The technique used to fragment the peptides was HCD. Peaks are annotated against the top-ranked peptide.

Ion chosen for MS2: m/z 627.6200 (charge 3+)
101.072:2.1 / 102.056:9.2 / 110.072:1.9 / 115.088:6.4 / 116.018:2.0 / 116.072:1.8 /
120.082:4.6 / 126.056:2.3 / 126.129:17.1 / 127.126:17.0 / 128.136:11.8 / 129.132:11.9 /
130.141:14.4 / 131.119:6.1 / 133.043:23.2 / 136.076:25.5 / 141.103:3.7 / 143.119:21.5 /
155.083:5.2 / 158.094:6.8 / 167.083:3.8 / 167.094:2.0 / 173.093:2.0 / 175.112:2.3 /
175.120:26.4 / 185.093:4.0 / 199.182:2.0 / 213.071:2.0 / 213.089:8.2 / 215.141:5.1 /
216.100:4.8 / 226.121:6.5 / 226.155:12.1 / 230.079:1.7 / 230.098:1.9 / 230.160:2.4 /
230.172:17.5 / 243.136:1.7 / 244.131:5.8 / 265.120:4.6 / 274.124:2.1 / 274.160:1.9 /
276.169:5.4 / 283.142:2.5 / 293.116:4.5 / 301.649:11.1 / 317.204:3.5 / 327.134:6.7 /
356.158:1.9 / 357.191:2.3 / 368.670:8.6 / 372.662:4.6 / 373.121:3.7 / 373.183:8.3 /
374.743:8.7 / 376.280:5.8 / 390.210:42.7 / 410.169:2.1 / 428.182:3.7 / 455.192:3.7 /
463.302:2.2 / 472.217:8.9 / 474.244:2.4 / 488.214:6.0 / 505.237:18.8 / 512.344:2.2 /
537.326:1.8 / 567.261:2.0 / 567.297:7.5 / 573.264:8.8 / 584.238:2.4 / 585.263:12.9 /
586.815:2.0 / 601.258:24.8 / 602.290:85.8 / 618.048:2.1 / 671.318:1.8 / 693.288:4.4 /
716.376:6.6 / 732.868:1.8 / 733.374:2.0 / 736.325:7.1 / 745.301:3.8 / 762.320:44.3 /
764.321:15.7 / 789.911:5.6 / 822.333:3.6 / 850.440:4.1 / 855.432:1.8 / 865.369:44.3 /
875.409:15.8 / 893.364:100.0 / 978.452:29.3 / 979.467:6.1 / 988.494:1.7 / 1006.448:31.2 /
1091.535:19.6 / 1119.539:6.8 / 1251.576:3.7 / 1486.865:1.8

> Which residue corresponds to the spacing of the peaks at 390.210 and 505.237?
gap=115.027; residue=aspartate (D); residue mass=115.027

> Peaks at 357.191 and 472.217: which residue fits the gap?
Delta = 115.026; match: aspartate (D) (residue mass 115.027).

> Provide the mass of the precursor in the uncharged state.
The neutral mass is 1879.838 Da, from (m/z − 1.00728) × 3.

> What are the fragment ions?
ion	m/z
immonium E	102.06
immonium C(cam)	133.04
immonium Y	136.08
y1-NH3	158.09
a2	173.09
y1	175.12
int(PD-CO)	185.09
int(PD)	213.09
int(EL-CO)	215.14
int(NT)	216.10
int(DN)	230.08
int(EL)	243.14
int(EY-CO)	265.12
int(LC[+57.0215])	274.12
y2	276.17
int(EY)	293.12
y5++	301.65
b3	357.19
y6-H2O++	372.66
int(C[+57.0215]PD)	373.12
y3-NH3	373.18
y3	390.21
int(PDNT)	428.18
b4-NH3	455.19
b4	472.22
y4-NH3	488.21
y4	505.24
a5	573.26
b5-NH3	584.24
y5-NH3	585.26
b5	601.26
y5	602.29
a6	736.33
y6-NH3	745.30
y6	762.32
b6	764.32
a7	865.37
y7	875.41
b7	893.36
a8	978.45
y8	988.49
b8	1006.45
a9	1091.54
b9	1119.54

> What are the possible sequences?
AERDEYELLC[+57.0215]PDNTR
P(correct): 0.99

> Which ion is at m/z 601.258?
It is b5 at m/z 601.258: the first 5 residues (AERDE), charge 1+.

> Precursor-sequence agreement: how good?
Error in ppm: +0.6 (calculated m/z 627.6196).

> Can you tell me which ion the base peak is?
m/z 893.364 corresponds to b7, i.e. the first 7 residues (AERDEYE), charge 1+.

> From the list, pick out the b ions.
b3, b4, b5, b6, b7, b8 and b9.